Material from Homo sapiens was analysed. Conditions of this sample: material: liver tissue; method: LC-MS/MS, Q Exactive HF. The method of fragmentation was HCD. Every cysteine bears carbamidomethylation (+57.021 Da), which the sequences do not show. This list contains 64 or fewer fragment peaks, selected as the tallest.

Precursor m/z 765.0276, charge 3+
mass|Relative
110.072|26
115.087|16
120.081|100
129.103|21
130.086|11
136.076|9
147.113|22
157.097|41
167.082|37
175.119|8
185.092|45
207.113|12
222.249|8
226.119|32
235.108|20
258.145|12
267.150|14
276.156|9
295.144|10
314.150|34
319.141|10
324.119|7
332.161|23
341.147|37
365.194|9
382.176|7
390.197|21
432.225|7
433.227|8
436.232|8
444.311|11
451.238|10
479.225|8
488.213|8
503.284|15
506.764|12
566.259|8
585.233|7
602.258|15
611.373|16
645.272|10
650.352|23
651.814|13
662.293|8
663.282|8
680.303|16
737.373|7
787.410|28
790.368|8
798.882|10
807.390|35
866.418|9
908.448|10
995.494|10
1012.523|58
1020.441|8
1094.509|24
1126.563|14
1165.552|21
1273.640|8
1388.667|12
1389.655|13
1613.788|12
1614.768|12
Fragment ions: 147.11 y1 | 276.16 y2 | 390.20 y3 | 503.28 y4 | 650.35 y5 | 787.41 y6 | 1012.52 y8 | 506.76 y8 2+ | 1126.56 y9 | 1273.64 y10 | 1388.67 y11 | 1613.79 y13 | 807.39 y13 2+ | 185.09 b2 | 332.16 b3 | 479.23 b4 | 566.26 b5 | 680.30 b6 | 1020.44 b9 | 129.10 y1-H2O | 130.09 y1-NH3 | 258.15 y2-H2O | 995.49 y8-NH3 | 798.88 y13-NH3 2+ | 167.08 b2-H2O | 314.15 b3-H2O | 662.29 b6-H2O | 663.28 b6-NH3 | 157.10 a2 | 451.24 a4 | 207.11 internal SF-CO | 226.12 internal PQ | 235.11 internal SF | 267.15 internal FF-CO | 295.14 internal FF | 341.15 internal PQD | 382.18 internal SFF | 488.21 internal PQDF | 602.26 internal PQDFN | 737.37 internal PQHFLN | 110.07 imm. H | 120.08 imm. F
Putative peptide: PSFFSNPQDFNPQHFLNEK
Match confidence: 99%
Alternative assignments: n/a
Mods: none
Formula: C106H145N27O31
Calculated monoisotopic mass: 2292.0600 Da
Precursor mass error: +0.4 ppm
Matched intensity: 78%
Protein match: Cytochrome P450 2A6 (CYP2A6, P11509)
Taxon: Homo sapiens
Neutral mass: 2292.061 Da
Stretches of unproven order: P1-S2, P7-Q8, P12-Q13